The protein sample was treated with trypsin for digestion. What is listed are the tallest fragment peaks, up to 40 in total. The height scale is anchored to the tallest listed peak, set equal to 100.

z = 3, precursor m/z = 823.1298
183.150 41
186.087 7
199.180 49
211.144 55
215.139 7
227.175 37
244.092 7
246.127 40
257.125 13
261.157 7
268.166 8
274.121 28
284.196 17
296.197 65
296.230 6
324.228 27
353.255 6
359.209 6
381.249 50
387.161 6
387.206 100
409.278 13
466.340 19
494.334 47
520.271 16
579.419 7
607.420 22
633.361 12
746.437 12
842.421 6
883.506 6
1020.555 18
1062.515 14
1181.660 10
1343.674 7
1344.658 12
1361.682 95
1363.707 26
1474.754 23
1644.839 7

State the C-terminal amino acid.
Lysine (K)

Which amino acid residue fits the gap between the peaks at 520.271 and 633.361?
gap=113.090; residue=leucine or isoleucine (L/I); residue mass=113.084

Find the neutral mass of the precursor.
2466.368 Da [(m/z − 1.00728) × 3].

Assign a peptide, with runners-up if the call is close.
#1 ILC(+57.02)LPLIGIIPEDHHIISATNK (prob. 0.99)

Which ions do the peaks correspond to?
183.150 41 int(LP-CO)
186.087 7 ?
199.180 49 a2
211.144 55 int(LP)
215.139 7 ?
227.175 37 b2
244.092 7 ?
246.127 40 int(LC(+57.02)-CO)
257.125 13 ?
261.157 7 y2
268.166 8 ?
274.121 28 int(LC(+57.02))
284.196 17 int(LIG)
296.197 65 ?
296.230 6 ?
324.228 27 int(LPL)
353.255 6 ?
359.209 6 a3
381.249 50 int(PLIG)
387.161 6 ?
387.206 100 b3
409.278 13 ?
466.340 19 ?
494.334 47 int(PLIGI)
520.271 16 y5
579.419 7 ?
607.420 22 int(PLIGII)
633.361 12 y6
746.437 12 y7
842.421 6 ?
883.506 6 y8
1020.555 18 y9
1062.515 14 ?
1181.660 10 ?
1343.674 7 y12-H2O
1344.658 12 y12-NH3
1361.682 95 y12
1363.707 26 ?
1474.754 23 y13
1644.839 7 y15

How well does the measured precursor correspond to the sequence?
Taking 823.1296 as the calculated m/z, the error equals +0.3 ppm.

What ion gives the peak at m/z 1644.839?
The ion observed at m/z 1644.839 is y15. It represents the last 15 residues (GIIPEDHHIISATNK), charge 1+.

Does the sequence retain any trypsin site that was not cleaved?
The peptide contains none.